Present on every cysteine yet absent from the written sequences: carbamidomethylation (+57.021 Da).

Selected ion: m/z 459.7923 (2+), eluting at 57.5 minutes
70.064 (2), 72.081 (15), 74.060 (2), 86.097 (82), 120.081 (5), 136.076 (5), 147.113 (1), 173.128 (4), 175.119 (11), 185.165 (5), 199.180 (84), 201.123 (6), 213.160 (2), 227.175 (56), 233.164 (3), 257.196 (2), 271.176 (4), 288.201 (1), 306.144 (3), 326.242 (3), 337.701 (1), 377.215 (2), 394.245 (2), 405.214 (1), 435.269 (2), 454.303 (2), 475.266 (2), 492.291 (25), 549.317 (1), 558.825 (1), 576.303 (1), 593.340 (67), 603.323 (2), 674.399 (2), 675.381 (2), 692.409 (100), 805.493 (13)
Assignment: LLVTGFIR (0.99)
Formula: C44H75N11O10
Error: +0.2 ppm
Intensity explained: 96%
Bond coverage: 7 of 7
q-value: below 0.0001
Observed mass: 917.570 Da
Peak labels: y1 175.119, y2 288.201, y3 435.269, y4 492.291, y5 593.340, y6 692.409, y7 805.493, b2 227.175, b3 326.242, y2-NH3 271.176, y4-NH3 475.266, y6-H2O 674.399, y6-NH3 675.381, y6-H2O^2+ 337.701, y7-H2O^2+ 394.245, a2 199.180, internal VT-CO 173.128, internal LV-CO 185.165, internal VT 201.123, internal LV 213.160, internal TGF 306.144, internal VTGF 405.214, imm V 72.081, imm T 74.060, imm L/I 86.097, imm F 120.081

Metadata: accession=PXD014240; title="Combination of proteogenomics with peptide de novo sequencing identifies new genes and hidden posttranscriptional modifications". Source species: Sordaria macrospora. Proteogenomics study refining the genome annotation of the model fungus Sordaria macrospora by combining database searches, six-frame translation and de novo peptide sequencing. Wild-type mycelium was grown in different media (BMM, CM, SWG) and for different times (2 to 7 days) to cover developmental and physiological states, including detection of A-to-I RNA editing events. Experimental condition: strain: R19027 (wild type); genotype: wild type; genome: PRJNA391581; material: mycelium; time: 7 days; medium: BMM liquid medium; method: trypsin digestion, pH 8. Enzymatic digestion was performed using trypsin.